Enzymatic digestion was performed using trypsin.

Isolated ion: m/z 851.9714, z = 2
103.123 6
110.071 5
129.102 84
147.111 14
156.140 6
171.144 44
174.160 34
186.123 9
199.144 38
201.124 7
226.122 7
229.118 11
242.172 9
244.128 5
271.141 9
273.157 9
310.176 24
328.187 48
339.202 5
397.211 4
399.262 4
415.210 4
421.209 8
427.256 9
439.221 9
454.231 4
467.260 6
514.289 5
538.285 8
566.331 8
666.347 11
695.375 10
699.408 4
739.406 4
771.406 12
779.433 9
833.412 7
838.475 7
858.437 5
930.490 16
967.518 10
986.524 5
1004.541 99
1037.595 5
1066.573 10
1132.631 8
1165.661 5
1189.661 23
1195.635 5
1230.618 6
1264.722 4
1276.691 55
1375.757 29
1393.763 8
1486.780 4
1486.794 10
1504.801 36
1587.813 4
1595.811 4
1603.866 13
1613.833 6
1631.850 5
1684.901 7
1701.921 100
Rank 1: VVEVSGKPQIQVEYK
Certainty: 0.99
Alternative assignments: none close
Molecular formula: C77H127N19O24 | Calculated mass: 1701.9301 Da | Bonds covered: 13 of 14 | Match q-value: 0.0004 | Measured neutral mass: 1701.928 Da | Residues whose order the peaks leave open: P8-Q9
Matched peaks:
103.123 6 ?
110.071 5 ?
129.102 84 y1-H2O
147.111 14 y1
156.140 6 ?
171.144 44 ?
174.160 34 ?
186.123 9 internal GK
199.144 38 b2
201.124 7 internal VE-CO
226.122 7 ?
229.118 11 internal VE
242.172 9 ?
244.128 5 internal VSG
271.141 9 ?
273.157 9 internal SGK
310.176 24 y2
328.187 48 b3
339.202 5 internal PQI
397.211 4 ?
399.262 4 a4
415.210 4 ?
421.209 8 y3-H2O
427.256 9 b4
439.221 9 y3
454.231 4 ?
467.260 6 internal PQIQ
514.289 5 b5
538.285 8 y4
566.331 8 internal PQIQV
666.347 11 y5
695.375 10 internal PQIQVE
699.408 4 b7
739.406 4 ?
771.406 12 ?
779.433 9 y6
833.412 7 ?
838.475 7 ?
858.437 5 ?
930.490 16 ?
967.518 10 ?
986.524 5 y8-H2O
1004.541 99 y8
1037.595 5 b10
1066.573 10 ?
1132.631 8 y9
1165.661 5 b11
1189.661 23 y10
1195.635 5 ?
1230.618 6 ?
1264.722 4 b12
1276.691 55 y11
1375.757 29 y12
1393.763 8 b13
1486.780 4 ?
1486.794 10 y13-H2O
1504.801 36 y13
1587.813 4 ?
1595.811 4 ?
1603.866 13 y14
1613.833 6 ?
1631.850 5 ?
1684.901 7 ?
1701.921 100 ?